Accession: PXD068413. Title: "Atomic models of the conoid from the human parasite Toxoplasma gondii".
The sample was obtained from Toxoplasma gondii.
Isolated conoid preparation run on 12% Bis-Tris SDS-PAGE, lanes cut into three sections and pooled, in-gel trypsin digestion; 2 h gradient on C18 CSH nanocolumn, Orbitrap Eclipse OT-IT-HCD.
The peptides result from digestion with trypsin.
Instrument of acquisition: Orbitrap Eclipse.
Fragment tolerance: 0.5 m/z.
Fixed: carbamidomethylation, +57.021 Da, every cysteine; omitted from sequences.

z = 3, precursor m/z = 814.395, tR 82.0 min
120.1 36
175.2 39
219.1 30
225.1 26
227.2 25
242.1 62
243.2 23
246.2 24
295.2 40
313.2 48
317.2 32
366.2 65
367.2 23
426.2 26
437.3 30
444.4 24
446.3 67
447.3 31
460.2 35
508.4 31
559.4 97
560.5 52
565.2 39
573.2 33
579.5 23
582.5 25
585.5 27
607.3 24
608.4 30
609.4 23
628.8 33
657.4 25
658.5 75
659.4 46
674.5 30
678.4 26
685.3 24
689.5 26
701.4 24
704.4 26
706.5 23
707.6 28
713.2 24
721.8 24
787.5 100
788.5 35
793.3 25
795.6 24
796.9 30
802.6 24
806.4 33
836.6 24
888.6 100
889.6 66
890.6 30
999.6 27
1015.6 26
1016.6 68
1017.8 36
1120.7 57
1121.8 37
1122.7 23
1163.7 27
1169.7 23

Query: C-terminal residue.
Arginine, symbol R.

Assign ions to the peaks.
y1 +R	175.2
y2 +A	246.2
y3 +A	317.2
y4 +E	446.3
y5 +I	559.4
y6 +V	658.5
y7 +E	787.5
y8 +T	888.6
y9 +Q	1016.6
y10 +M[+15.9949]	1163.7
y10²⁺	582.5
b2 +LQ	242.1
b3 +A	313.2
b4 +F	460.2
b5 +F	607.3
b6 +V	706.5
b12²⁺	713.2
y9-NH3	999.6
b2-NH3	225.1
b6-NH3	689.5
b12-H2O²⁺	704.4
a5	579.5
a6	678.4
imm(F)	120.1
y7+i	788.5
y8+i	889.6
y9+i	1017.8

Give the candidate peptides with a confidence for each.
LQAFFVEENAEM[+15.9949]QTEVIEAAR, probability 0.99

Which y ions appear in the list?
y1, y2, y3, y4, y5, y6, y7, y8, y9 and y10.

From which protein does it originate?
SWI2/SNF2-containing PHD finger protein (TGME49_236970, S8EW83), residues 774 to 794.

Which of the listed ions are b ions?
b2, b3, b4, b5, b6 and b12.

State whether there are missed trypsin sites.
No.